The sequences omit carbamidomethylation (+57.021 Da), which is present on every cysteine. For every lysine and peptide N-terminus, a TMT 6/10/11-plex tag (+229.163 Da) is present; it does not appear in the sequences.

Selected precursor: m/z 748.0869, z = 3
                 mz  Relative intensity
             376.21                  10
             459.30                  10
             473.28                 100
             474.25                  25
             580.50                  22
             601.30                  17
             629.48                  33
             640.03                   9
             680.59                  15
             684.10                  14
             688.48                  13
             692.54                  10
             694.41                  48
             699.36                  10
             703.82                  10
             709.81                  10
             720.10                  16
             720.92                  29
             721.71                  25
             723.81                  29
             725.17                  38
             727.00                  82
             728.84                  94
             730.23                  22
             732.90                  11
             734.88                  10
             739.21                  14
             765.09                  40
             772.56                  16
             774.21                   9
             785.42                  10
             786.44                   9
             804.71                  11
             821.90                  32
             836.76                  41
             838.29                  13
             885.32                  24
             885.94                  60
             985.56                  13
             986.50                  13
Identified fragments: 376.21 [y1 +K], 473.28 [y2 +P], 601.30 [y3 +Q], 785.42 [y5 +AL], 985.56 [y7 +SL], 629.48 [b6(2+)], 765.09 [b9(2+) +SLA], 821.90 [b10(2+) +L], 885.94 [b11(2+) +Q], 580.50 [b6-98(2+)], 680.59 [b8-98(2+)], 772.56 [b10-98(2+)], 836.76 [b11-98(2+)], 474.25 [y2+i]
Potential peptides:
#1 KM(+15.99)S(+79.97)IQDSLALQPK (95%)
Monoisotopic mass: 2241.2412 Da | Precursor error: -1.1 ppm | Intensity explained: 43% | Bond coverage: 6 of 12 | Taxon: Homo sapiens | Observed mass: 2241.239 Da

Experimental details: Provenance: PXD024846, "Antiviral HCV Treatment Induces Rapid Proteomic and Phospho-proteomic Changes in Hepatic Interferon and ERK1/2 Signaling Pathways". The origin of the sample is Homo sapiens. The sample: material: liver biopsy; clinical group: chronic hepatitis C virus infection; treatment: before and after direct-acting antiviral therapy mixed in TMT plex. Data acquired on Orbitrap Fusion. Fragment tolerance: 0.5 m/z.